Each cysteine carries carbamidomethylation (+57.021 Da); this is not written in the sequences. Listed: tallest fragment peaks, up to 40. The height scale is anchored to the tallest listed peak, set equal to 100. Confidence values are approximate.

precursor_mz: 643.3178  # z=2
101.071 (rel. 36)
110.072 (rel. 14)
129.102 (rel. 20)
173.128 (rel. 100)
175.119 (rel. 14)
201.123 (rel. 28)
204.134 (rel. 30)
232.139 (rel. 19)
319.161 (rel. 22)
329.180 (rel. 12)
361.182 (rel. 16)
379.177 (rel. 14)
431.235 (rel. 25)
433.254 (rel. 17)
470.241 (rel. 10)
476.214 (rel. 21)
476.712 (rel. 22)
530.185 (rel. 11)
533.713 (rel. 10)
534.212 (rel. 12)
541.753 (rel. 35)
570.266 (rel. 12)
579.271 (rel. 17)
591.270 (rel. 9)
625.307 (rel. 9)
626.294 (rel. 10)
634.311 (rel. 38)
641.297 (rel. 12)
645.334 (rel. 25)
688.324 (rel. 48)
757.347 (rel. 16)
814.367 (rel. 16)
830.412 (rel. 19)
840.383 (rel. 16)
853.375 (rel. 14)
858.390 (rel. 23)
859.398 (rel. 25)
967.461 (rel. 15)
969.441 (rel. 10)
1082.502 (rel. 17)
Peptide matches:
- LYRPDGQHDGK	firm
PTMs: none | Chemical formula: C55H84N18O18 | Calculated monoisotopic mass: 1284.6211 Da | Error: -0.0 ppm | Explained intensity: 39% | Order not fixed by the main ion series: L1-R3, P4-D5, G6-Q7
Assigned peaks: precursor-H2O(2+) 634.31; immonium Q 101.07; b9(2+) 541.75; y2 204.13; b5 645.33; y3 319.16; y1-H2O 129.10; b7 830.41; b3 433.25; b9 1082.50; b8 967.46; immonium H 110.07; y8 853.38; b10(2+) 570.27; y6 641.30

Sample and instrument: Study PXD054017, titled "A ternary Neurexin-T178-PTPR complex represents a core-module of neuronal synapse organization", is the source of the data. Species in the dataset: Mus musculus and Rattus norvegicus. Conditions of this sample: material: brain membrane fraction; treatment: none (input membranes); method: Q Exactive HF-X, HCD top25. The sample was digested using trypsin. Fragmentation type: HCD.